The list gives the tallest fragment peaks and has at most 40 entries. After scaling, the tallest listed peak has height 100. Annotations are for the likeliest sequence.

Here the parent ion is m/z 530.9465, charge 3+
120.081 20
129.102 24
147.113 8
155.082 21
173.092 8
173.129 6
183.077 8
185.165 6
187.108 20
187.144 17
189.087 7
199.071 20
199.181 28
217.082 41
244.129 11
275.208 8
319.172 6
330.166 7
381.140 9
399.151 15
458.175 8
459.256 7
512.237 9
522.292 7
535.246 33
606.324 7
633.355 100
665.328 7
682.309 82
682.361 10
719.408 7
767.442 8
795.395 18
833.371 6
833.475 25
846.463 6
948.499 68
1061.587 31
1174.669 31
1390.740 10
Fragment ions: 147.113 y1 +K; 275.208 y2 +K; 633.355 y6; 833.475 y8 +SI; 948.499 y9 +D; 1061.587 y10 +I; 1174.669 y11 +L; 1390.740 y13 +SE; 129.102 y1-H2O; 522.292 y10-H2O 2+; 183.077 b2-H2O; 399.151 b4-H2O; 512.237 b5-H2O; 173.092 a2; 189.087 int(SE-CO); 199.071 int(SE-H2O); 217.082 int(SE); 330.166 int(SEL)
ID: EASELIDSIGSDVKK (99%)
Modified residues: none; Monoisotopic mass: 1589.8148 Da; Precursor error: +1.8 ppm; Order taken from the database: E1-A2, S3-E4, S8-I9, G10-V13

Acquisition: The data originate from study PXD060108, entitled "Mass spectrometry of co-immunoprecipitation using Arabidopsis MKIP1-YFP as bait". Species: Arabidopsis thaliana. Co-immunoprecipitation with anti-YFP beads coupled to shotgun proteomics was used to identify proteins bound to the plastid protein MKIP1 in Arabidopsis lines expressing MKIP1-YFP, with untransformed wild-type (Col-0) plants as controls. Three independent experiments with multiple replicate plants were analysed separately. Sample details: strain: Col-0; extract: anti-YFP co-immunoprecipitate. Digestion of the proteins employed trypsin. Acquisition was done on Q Exactive. Where isotope peaks gave a fragment's charge, it was converted to its singly charged m/z.